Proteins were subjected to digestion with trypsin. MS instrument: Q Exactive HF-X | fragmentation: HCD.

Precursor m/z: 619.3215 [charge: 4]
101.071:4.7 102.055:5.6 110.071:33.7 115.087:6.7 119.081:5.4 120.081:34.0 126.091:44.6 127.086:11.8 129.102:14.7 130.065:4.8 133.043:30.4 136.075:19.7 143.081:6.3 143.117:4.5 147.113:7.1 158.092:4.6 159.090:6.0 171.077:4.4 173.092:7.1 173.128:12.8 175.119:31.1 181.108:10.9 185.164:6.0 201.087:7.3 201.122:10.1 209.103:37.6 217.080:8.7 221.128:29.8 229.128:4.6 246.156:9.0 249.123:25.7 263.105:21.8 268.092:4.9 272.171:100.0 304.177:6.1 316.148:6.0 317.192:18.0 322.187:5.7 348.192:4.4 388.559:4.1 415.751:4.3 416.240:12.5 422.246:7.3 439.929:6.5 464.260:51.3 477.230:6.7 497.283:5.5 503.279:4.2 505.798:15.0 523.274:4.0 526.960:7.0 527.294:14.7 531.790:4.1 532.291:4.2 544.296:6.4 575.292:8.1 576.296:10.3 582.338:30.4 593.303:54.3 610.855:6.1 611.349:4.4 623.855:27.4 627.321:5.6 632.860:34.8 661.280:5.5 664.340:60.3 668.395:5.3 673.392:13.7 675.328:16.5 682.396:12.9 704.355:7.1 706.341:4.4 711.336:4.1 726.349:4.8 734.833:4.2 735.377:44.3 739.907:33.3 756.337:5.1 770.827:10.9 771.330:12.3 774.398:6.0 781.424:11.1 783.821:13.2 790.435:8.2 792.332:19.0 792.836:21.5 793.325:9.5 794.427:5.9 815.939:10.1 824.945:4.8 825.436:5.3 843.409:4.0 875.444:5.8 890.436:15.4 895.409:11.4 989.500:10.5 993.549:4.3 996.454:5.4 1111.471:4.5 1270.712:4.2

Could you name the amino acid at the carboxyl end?
The residue is arginine (R).

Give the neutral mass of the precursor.
2473.257 Da, which is the difference m/z − 1.00728 multiplied by 4.

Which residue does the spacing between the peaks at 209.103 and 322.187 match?
Gap: 113.084 | Match: leucine or isoleucine (L/I) | Residue mass: 113.084

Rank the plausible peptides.
HALGVRPVYK(ac)TVDTC(cam)AAEFAAR (confidence 99%)

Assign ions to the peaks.
175.119: y1
246.156: y2
317.192: y3
464.260: y4
593.303: y5
664.340: y6
735.377: y7
895.409: y8
996.454: y9
1111.471: y10
209.103: b2
322.187: b3
415.751: b8++
497.283: b9++
582.338: b10++
388.559: b10+++
632.860: b11++
422.246: b11+++
682.396: b12++
739.907: b13++
790.435: b14++
527.294: b14+++
158.092: y1-NH3
229.128: y2-NH3
575.292: y5-H2O
304.177: b3-H2O
623.855: b11-H2O++
673.392: b12-H2O++
781.424: b14-H2O++
181.108: a2
115.087: int AA-CO
143.081: int AA
173.092: int AE-CO
173.128: int TV-CO
201.087: int AE
201.122: int TV
217.080: int DT
316.148: int TVD
102.055: E immonium
110.071: H immonium
120.081: F immonium
126.091: K(ac)-NH3 immonium
133.043: C(cam) immonium
136.075: Y immonium
143.117: K(ac) immonium

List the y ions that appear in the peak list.
y1, y2, y3, y4, y5, y6, y7, y8, y9 and y10.

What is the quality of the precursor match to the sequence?
The calculated value is m/z 619.3207, and the resulting error is +1.3 ppm.